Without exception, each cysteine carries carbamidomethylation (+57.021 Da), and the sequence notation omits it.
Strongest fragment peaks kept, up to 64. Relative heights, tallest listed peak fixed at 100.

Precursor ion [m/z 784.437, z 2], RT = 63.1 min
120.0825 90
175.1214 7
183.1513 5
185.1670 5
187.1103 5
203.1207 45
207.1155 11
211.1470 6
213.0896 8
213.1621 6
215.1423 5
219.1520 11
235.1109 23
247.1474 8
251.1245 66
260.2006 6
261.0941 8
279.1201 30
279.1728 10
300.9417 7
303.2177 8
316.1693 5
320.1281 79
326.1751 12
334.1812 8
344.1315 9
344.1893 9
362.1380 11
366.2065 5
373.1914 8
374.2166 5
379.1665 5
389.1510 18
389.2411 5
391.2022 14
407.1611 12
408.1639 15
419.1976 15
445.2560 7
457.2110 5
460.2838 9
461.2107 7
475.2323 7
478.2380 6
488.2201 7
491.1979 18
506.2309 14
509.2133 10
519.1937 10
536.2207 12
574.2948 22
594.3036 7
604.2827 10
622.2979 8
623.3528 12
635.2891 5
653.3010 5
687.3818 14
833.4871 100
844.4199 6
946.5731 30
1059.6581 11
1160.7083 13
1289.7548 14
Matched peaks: 260.20 y2 +LK, 389.24 y3 +E, 460.28 y4 +A, 623.35 y5 +Y, 833.49 y7 +PI, 946.57 y8 +I, 1059.66 y9 +L, 1160.71 y10 +T, 1289.75 y11 +E, 279.12 b2 +FM, 408.16 b3 +E, 509.21 b4 +T, 622.30 b5 +L, 491.20 b4-H2O, 604.28 b5-H2O, 251.12 a2, 594.30 a5, 183.15 internal IP-CO, 207.12 internal YA-CO, 211.15 internal IP, 215.14 internal TL, 235.11 internal YA, 261.09 internal ME, 574.29 internal PIYAE, 687.38 internal PIYAEL, 120.08 imm(F)
Candidate: FMETLIPIYAELK
P(correct): 99%
Modified residues: none
Chemical formula: C75H118N14O20S
Protein: HTH cro/C1-type domain-containing protein (RAK27_18565, A0AAW9KET5)
Observed mass: 1566.859 Da
Order not fixed by the main ion series: F1-M2, P7-I8, L12-K13

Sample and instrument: The sample: material: bacterial cells; medium: meat simulation medium; time: exponential growth phase. The digestion used trypsin. These are HCD spectra acquired on Q Exactive HF-X.